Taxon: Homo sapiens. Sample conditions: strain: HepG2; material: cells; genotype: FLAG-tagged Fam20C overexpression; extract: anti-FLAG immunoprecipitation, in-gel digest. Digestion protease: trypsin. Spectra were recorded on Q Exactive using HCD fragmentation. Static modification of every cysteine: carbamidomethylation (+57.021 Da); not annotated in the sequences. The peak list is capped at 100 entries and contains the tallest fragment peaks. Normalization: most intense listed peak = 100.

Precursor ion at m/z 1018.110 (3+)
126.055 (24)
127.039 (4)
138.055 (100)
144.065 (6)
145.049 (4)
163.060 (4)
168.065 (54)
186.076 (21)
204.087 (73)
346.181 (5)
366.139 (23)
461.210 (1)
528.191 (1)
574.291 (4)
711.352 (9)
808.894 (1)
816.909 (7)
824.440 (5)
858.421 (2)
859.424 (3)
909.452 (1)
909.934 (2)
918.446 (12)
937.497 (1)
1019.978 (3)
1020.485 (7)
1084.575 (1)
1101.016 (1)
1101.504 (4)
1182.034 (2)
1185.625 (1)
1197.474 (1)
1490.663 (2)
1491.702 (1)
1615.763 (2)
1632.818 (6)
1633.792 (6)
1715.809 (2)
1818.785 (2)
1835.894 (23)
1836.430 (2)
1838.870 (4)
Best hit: FGN[+1419.5022]ETFIIHLDNGR (highly likely)
Molecular formula: C127H198N24O62
Monoisotopic mass: 3051.3078 Da
Cleavages seen: 7 of 13
Taxon: Homo sapiens
Precursor neutral mass: 3051.308 Da
Order not shown by the fragments: F1-E4, F6-I7, N12-R14
Annotation: [(138.055, "HexNAc fragment"), (144.065, "HexNAc fragment"), (168.065, "HexNAc-2H2O"), (186.076, "HexNAc-H2O"), (204.087, "HexNAc"), (346.181, "y3"), (366.139, "HexHexNAc"), (461.210, "y4"), (528.191, "Hex2HexNAc"), (574.291, "y5"), (711.352, "y6"), (816.909, "Y0^2"), (824.440, "y7"), (918.446, "Y1^2"), (1019.978, "Y2^2"), (1084.575, "y9"), (1101.016, "Y3^2"), (1182.034, "Y4^2"), (1185.625, "y10"), (1632.818, "Y0"), (1835.894, "Y1")]